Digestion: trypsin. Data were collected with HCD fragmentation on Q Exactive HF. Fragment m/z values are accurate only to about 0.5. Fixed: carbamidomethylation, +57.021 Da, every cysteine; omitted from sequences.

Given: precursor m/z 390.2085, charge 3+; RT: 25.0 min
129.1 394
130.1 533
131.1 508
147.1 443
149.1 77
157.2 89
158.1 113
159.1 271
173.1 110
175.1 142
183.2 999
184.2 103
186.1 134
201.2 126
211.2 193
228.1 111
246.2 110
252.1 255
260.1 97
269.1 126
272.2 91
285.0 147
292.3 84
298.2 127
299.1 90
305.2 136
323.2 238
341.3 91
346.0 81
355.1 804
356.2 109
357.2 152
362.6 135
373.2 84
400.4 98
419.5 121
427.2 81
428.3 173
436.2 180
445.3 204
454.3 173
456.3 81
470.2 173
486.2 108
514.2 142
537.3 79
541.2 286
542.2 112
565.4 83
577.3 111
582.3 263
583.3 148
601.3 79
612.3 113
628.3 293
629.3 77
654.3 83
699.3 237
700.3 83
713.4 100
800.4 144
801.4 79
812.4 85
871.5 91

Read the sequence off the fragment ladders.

The neutral mass is 1167.604 Da for the 3+ precursor at m/z 390.2085.

y series (read from the C-terminus; start 19.018, water plus a proton):
y1 147.1: +128.1 = K/Q
y2 260.1: +113.0 = L/I
y4 445.3: +185.2 = possibly A + N, or G + K/Q (order not shown)
y5 582.3: +137.0 = H
y6 713.4: +131.1 = M
y7 800.4: +87.0 = S
y8 871.5: +71.1 = A
MH+ - last y ion: 297.1 = possibly C(+57.02) + H (order not shown)

b ladder (N-terminus first), start = proton (1.007):
b2 211.2: +210.2 = possibly L/I + P (order not shown)
b3 298.2: +87.0 = S
b5 456.3: +158.1 = possibly A + S, or G + T (order not shown)

That gives [210.2 Da]SASMH[185.2 Da]L(K/Q); these steps do not settle the rest. Mass does not tell L from I, so L stands for either.

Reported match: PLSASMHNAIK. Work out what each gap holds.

210.2 = PL (calculated 210.137)
185.2 = NA (calculated 185.080)
Peptide mass: 1167.607 Da (calculated).

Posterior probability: 99%
Assignments:
183.2 a2+
147.1 y1+
129.1 y1-H2O+
582.3 y5+
445.3 y4+
211.2 b2+
436.2 y8++
357.2 y6++
800.4 y7+
362.6 b7++
298.2 b3+
713.4 y6+
260.1 y2+
341.3 a4+
871.5 y8+
456.3 b5+
801.4 y7+ 13C